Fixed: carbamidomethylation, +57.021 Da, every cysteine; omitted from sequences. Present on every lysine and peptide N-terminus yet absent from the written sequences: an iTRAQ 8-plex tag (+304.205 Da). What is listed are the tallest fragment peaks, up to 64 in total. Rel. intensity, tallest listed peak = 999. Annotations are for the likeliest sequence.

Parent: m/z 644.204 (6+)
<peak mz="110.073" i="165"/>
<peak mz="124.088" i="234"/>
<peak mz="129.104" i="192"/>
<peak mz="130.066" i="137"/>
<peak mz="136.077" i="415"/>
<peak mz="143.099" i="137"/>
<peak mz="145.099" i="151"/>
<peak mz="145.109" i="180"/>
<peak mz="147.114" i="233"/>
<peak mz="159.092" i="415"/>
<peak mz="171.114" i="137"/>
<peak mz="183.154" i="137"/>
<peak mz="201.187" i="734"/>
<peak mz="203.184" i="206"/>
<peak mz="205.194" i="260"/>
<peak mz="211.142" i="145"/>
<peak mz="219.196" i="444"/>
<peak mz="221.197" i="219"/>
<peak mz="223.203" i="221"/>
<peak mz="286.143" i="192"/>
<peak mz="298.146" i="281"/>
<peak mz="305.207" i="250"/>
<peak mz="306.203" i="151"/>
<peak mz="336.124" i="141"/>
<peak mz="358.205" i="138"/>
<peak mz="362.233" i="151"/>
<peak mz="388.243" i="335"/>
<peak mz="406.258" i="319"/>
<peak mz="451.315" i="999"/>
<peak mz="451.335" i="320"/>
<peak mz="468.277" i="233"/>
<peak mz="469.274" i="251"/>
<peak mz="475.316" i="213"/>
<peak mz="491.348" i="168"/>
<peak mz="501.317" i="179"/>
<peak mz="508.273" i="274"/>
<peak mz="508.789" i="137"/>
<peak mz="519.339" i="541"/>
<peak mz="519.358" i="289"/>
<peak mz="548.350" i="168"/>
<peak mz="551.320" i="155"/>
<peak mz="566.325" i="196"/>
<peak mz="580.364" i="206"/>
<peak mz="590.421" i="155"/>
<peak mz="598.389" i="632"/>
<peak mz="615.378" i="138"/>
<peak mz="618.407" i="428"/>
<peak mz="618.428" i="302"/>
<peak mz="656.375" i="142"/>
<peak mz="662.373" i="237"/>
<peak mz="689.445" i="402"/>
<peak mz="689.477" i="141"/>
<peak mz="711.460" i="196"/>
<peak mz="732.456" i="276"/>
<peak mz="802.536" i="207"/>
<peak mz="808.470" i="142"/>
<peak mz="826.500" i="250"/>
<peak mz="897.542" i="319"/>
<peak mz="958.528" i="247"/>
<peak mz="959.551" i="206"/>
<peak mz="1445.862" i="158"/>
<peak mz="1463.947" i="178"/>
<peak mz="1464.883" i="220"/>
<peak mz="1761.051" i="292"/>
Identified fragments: 451.315: y1, 598.389: y2, 519.339: b2, 618.407: b3, 136.077: immonium Y, 689.445: b4, 406.258: b1, 897.542: y5, 1761.051: b11, 732.456: b8²⁺, 508.273: internal PEAPI, 826.500: y4, 662.373: internal NKD, 802.536: b5, 711.460: y3, 491.348: a2, 590.421: a3, 656.375: y9-H2O²⁺
Call: TIVAINKDPEAPIFQVADYGIVADLFK (confidence 90%)
Calculated mass: 3859.1903 Da
Bond coverage: 12 of 26
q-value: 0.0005
Observed mass: 3859.180 Da

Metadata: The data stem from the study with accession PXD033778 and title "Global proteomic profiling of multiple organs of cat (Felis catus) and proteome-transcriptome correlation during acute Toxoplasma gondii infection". Organism: Felis catus. The protein sample was treated with trypsin for digestion. The spectra were recorded on TripleTOF 5600.